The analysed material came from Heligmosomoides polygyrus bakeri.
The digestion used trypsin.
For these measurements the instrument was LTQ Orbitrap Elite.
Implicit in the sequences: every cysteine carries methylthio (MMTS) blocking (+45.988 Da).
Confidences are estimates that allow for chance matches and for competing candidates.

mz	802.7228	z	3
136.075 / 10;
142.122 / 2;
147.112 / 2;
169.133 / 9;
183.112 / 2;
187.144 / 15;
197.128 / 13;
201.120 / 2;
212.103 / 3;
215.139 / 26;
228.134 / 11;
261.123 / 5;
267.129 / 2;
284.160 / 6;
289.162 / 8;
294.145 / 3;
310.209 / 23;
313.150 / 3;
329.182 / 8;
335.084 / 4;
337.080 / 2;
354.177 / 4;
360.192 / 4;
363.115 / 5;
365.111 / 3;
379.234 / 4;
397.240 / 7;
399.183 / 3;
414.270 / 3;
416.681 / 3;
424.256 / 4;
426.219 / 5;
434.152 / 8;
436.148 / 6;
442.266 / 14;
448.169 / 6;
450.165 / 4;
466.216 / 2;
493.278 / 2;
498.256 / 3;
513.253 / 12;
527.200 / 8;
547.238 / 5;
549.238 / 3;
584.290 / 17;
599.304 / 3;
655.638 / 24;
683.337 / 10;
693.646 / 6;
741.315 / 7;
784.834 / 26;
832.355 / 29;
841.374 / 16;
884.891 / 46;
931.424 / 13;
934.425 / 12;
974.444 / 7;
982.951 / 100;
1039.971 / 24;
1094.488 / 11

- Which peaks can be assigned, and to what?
  y3 +GGR = 289.16, y4 +H = 426.22, y5 +S = 513.25, y6 +A = 584.29, y8 +CV = 832.36, y8++ = 416.68, y9 +V = 931.42, y9++ = 466.22, y10 +Y = 1094.49, y14++ = 741.32, y15++ +S = 784.83, y16++ +L = 841.37, y17++ +S = 884.89, y18++ +V = 934.43, y19++ +P = 982.95, y20++ +N = 1039.97, b2 +LT = 215.14, b4 +IN = 442.27, y19-NH3++ = 974.44, b2-H2O = 197.13, b3-H2O = 310.21, b4-H2O = 424.26, a2 = 187.14, a4 = 414.27, NP internal = 212.10, IN internal = 228.13, PVS internal = 284.16, TIN internal = 329.18, PVSLSD internal = 599.30, Y immonium = 136.08

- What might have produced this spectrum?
  LTINPVSLSDSGQYVCVASHGGR
Est. probability: 0.99

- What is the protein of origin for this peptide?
  Ig-like domain-containing protein (HPBE_LOCUS9944, A0A3P7ZFZ6), residues 94 to 116.

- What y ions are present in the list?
  y3, y4, y5, y6, y8, y9, y10, y14, y15, y16, y17, y18, y19 and y20.

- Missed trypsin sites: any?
  None present.